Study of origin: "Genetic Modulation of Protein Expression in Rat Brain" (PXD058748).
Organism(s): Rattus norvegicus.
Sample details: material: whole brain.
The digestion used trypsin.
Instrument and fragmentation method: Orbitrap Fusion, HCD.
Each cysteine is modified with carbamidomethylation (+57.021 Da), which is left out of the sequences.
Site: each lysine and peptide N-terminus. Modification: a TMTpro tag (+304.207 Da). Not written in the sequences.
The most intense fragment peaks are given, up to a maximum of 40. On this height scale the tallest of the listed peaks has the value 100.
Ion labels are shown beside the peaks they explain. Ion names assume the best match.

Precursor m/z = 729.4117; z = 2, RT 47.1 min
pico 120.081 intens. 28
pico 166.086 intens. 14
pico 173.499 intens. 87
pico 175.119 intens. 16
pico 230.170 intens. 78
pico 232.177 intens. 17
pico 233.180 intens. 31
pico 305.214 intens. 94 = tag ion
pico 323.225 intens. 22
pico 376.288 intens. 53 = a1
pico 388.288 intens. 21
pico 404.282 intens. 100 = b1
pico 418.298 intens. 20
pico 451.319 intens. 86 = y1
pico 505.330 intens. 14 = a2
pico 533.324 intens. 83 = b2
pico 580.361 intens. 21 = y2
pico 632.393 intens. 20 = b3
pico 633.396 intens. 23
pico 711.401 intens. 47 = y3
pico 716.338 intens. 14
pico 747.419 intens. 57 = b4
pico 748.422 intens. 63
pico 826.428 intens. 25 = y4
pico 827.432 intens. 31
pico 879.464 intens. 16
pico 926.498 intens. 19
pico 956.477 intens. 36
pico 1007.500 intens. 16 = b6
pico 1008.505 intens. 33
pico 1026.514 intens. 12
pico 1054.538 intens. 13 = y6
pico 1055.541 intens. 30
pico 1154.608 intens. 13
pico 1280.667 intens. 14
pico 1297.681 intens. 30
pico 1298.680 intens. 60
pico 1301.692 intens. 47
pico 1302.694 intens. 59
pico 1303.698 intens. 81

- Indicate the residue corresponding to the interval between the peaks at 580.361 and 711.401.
  For a gap of 131.040, the match is methionine (M), with residue mass 131.040.

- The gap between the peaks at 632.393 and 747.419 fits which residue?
  The residue mass of aspartate (D) is 115.027, which matches the gap of 115.026.

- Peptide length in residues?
  Residues: 7.

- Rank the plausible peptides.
  1. VEVDMEK (firm)

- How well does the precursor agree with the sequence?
  Referenced to the computed m/z of 729.4119, the error is -0.3 ppm.

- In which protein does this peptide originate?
  Vesicle-fusing ATPase (Nsf, Q9QUL6), residues 463 to 469; the same sequence is also encoded elsewhere (other genes: 2).